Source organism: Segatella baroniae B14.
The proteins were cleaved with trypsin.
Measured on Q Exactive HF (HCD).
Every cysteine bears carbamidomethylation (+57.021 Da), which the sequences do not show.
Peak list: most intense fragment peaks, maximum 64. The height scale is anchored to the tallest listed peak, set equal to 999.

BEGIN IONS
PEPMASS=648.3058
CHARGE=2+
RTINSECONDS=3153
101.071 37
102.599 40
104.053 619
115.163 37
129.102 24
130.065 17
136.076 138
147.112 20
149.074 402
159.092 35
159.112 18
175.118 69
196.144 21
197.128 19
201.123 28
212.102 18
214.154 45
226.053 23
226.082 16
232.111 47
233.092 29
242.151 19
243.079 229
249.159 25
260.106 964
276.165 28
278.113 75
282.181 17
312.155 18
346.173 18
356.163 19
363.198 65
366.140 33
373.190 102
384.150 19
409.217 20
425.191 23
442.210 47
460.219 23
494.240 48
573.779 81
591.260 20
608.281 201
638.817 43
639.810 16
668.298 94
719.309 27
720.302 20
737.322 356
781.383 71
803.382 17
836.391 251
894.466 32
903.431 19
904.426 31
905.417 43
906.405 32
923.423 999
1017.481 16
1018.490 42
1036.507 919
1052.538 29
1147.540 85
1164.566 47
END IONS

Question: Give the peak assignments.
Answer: 101.07 = immonium Q; 104.05 = immonium M; 175.12 = y1; 201.12 = int. IS; 214.15 = int. QI-CO; 232.11 = a2; 242.15 = int. QI; 243.08 = b2-NH3; 260.11 = b2; 276.17 = y2; 346.17 = y3-NH3; 356.16 = b3-NH3; 363.20 = y3; 373.19 = b3; 442.21 = b4-H2O; 460.22 = b4; 494.24 = y4; 573.78 = y10-H2O++; 591.26 = y5-NH3; 608.28 = y5; 719.31 = y6-H2O; 720.30 = y6-NH3; 737.32 = y6; 836.39 = y7; 905.42 = y8-H2O; 906.41 = y8-NH3; 923.42 = y8; 1018.49 = y9-H2O; 1036.51 = y9; 1147.54 = y10-NH3; 1164.57 = y10

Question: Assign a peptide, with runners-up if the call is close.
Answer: MQISVENMSTR [99%]
Likely co-fragmented peptide: QNGTIIGSDFSR, 2+, precursor 647.82. Ions: 409.22 = y3; 668.30 = y6; 781.38 = y7; 894.47 = y8; 1052.54 = y10